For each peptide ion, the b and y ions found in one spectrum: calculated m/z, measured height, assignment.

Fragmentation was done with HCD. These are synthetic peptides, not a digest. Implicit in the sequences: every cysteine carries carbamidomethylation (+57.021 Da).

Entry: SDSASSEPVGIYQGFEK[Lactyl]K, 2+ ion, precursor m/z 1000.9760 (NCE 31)
147.113 10 y1
203.066 9 b2
290.098 11 b3
347.229 16 y2
361.135 11 b4
448.167 7 b5
476.271 7 y3
535.199 5 b6
571.298 5 y9(2+)
623.340 7 y4
664.242 12 b7
669.359 19 y11(2+)
680.361 28 y5
777.396 2 y13(2+)
808.420 8 y6
856.430 1 y15(2+)
860.363 6 b9
957.460 2 y17(2+)
971.483 54 y7
1030.469 5 b11
1084.567 4 y8
1141.589 36 y9
1193.532 3 b12
1240.657 4 y10
1321.591 1 b13
1337.710 100 y11
1466.753 7 y12
1553.785 5 y13
1640.817 6 y14

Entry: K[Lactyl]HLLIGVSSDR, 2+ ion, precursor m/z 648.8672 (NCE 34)
175.119 49 y1
338.182 100 b2
451.266 42 b3
464.210 8 y4
548.809 23 y10(2+)
564.350 14 b4
620.300 48 y6
677.434 6 b5
733.384 38 y7
833.524 4 b7
846.468 67 y8
959.552 92 y9
1096.611 4 y10

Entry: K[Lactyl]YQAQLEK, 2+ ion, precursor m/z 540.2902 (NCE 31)
147.113 100 y1
276.155 38 y2
346.174 9 b5(2+)
364.187 53 b2
389.239 47 y3
492.245 35 b3
563.282 12 b4
588.335 60 y5
716.394 85 y6
804.425 7 b6
879.457 61 y7
933.468 5 b7

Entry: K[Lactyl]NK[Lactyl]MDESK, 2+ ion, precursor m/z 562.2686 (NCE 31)
147.113 80 y1
234.145 93 y2
315.166 63 b2
363.187 37 y3
381.179 1 b5(2+)
462.211 3 y7(2+)
478.214 54 y4
515.282 73 b3
609.255 60 y5
646.323 10 b4
761.350 16 b5
809.371 85 y6
890.392 12 b6
923.414 100 y7

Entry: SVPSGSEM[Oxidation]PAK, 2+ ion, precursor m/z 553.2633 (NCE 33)
147.113 8 y1
187.108 1 b2
218.150 7 y2
284.160 13 b3
371.193 1 b4
509.747 43 y10(2+)
591.281 1 y5
735.334 1 y7
822.366 100 y8
888.377 1 b9
919.419 4 y9
1018.487 4 y10

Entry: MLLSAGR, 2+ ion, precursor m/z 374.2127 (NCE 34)
175.119 68 y1
232.140 6 y2
245.132 14 b2
303.178 11 y3
358.216 3 b3
390.210 54 y4
503.294 100 y5
616.378 28 y6

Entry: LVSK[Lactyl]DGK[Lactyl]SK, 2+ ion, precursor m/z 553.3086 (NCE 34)
147.113 2 y1
213.160 18 b2
234.145 7 y2
300.192 2 b3
308.171 1 b5(2+)
403.716 4 y6(2+)
434.261 3 y3
447.232 8 y7(2+)
491.282 18 y4
496.767 2 y8(2+)
500.308 1 b4
606.309 32 y5
806.425 12 y6
893.457 100 y7
992.526 12 y8

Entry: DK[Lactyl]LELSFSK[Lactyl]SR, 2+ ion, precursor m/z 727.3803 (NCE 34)
175.119 30 y1
262.151 11 y2
316.150 100 b2
392.203 3 y6(2+)
429.234 39 b3
462.267 8 y3
549.299 19 y4
558.277 10 b4
696.367 28 y5
783.400 77 y6
896.484 71 y7
1025.526 92 y8
1138.610 77 y9